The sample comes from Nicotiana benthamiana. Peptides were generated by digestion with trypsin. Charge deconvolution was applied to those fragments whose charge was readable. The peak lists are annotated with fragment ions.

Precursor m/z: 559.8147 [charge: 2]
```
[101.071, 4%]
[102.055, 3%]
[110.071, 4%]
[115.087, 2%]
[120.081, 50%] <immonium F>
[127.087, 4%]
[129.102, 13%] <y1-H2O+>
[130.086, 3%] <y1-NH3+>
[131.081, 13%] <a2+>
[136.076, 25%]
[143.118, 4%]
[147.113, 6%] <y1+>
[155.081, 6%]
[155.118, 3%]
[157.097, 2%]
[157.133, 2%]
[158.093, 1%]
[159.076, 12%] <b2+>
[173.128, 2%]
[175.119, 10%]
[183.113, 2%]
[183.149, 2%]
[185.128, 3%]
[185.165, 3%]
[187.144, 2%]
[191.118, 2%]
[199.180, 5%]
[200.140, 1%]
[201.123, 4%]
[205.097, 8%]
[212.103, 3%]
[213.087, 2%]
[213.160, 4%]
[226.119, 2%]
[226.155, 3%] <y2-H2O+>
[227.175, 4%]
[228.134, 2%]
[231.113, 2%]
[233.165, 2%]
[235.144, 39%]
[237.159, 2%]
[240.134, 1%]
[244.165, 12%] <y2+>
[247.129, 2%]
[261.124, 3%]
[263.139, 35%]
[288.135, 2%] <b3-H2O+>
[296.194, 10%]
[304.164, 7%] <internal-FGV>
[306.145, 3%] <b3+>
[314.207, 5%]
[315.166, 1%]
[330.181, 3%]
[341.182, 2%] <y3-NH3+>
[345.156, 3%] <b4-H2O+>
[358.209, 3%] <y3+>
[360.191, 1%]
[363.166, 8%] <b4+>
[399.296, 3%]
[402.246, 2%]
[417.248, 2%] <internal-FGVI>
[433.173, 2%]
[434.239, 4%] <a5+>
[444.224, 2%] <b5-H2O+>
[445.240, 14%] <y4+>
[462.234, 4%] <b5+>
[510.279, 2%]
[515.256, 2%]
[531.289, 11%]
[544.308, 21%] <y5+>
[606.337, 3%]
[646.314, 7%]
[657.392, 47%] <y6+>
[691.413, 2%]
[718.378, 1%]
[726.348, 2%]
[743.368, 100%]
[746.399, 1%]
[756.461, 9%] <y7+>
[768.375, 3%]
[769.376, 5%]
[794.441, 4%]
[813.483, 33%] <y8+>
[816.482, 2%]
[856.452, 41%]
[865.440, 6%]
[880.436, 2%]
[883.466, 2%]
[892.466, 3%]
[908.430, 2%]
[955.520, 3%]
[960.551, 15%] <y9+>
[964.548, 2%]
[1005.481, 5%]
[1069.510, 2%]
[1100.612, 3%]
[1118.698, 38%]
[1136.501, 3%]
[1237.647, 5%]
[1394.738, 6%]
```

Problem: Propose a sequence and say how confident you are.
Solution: SAFGVIVSNPK
Assignment confidence: confident